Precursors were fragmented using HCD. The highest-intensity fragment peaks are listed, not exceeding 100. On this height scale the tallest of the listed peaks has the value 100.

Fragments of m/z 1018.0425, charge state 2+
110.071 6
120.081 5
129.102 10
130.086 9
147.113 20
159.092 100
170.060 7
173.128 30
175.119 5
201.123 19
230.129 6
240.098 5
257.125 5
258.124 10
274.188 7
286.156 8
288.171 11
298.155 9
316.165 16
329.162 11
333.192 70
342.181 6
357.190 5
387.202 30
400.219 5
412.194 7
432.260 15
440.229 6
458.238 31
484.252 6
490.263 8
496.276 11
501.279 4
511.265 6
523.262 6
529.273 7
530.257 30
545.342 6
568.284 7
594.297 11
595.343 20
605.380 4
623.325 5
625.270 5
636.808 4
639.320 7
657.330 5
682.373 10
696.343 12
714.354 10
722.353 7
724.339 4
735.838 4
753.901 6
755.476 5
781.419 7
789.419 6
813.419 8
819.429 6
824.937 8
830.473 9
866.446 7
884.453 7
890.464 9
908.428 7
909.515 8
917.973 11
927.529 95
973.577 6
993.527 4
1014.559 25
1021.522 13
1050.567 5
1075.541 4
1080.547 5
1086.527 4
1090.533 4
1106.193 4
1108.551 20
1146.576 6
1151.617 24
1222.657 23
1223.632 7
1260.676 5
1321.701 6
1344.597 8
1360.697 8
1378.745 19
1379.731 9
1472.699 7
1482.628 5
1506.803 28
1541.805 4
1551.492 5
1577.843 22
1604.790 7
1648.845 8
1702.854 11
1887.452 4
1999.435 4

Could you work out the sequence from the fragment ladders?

Precursor (2+) at m/z 1018.0425: neutral mass 2034.070 Da.

y ladder from the C-terminus, baseline water + proton = 19.018:
y1 147.113: +128.095 = K
y2 333.192: +186.079 = W
y3 432.260: +99.068 = V
y4 545.342: +113.082 = L/I
y ion 830.473: +285.131 = a gap (could be E + R, or V + W, in either order)
y ion 927.529: +97.056 = P
y ion 1014.559: +87.030 = S
y ion 1151.617: +137.058 = H
y ion 1222.657: +71.040 = A
y ion 1378.745: +156.088 = a gap (could be R, or G + V, in either order)
y ion 1506.803: +128.058 = a gap (could be Q, or A + G, in either order)
y ion 1577.843: +71.040 = A
Between the last y ion and the whole peptide (MH+): 457.23 = a stretch that the mass alone does not identify

b series (read from the N-terminus; start 1.007, a proton):
b2 201.123: +200.116 = a gap (could be L/I + S, or T + V, in either order)
b3 387.202: +186.079 = W
b4 458.238: +71.036 = A
b5 529.273: +71.035 = A
b ion 657.330: +128.057 = a gap (could be Q, or A + G, in either order)
b ion 714.354: +57.024 = G
b ion 813.419: +99.065 = V
b ion 884.453: +71.034 = A
b ion 1021.522: +137.069 = H
b ion 1108.551: +87.029 = S

These singly charged ions give only part of the sequence: (200.116 Da)WAA(128.057 Da)GVAHSP(285.131 Da)LVWK. Mass does not tell L from I, so L stands for either.

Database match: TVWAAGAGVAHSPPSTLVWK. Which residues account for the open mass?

The gap of 200.116 is TV, calculated 200.116.
The gap of 128.057 is GA, calculated 128.059.
The gap of 285.131 is PST, calculated 285.132.
Calculated mass 2034.069 Da; observed 2034.070 Da.

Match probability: 99%
What each peak is: W immonium 159.092, y8 927.529, y2 333.192, b4 458.238, b3 387.202, a2 173.128, y15 1506.803, y9 1014.559, y10 1151.617, y11 1222.657, y16 1577.843, y1 147.113, int PPSTLV 595.343, b12 1108.551, y13 1378.745, b2 201.123, y2-NH3 316.165, y3 432.260, b11 1021.522, b8-H2O 696.343, int PPSTL 496.276, b13-H2O^2+ 594.297, y18^2+ 917.973, int WAA 329.162, y1-H2O 129.102, int WA 258.124, b8 714.354, y7 830.473, y1-NH3 130.086, int VW 286.156, b9 813.419, y17^2+ 824.937, y8-H2O 909.515, b5 529.273, b7-H2O 639.320, b10-H2O 866.446, b6-H2O 568.284, b10 884.453, y15^2+ 753.901, y4 545.342, b4-H2O 440.229, b11^2+ 511.265, H immonium 110.071, y16^2+ 789.419, int WA-CO 230.129, b7 657.330, int AGAG 257.125, int VWA 357.190, a11 993.527, a5 501.279, b12-H2O 1090.533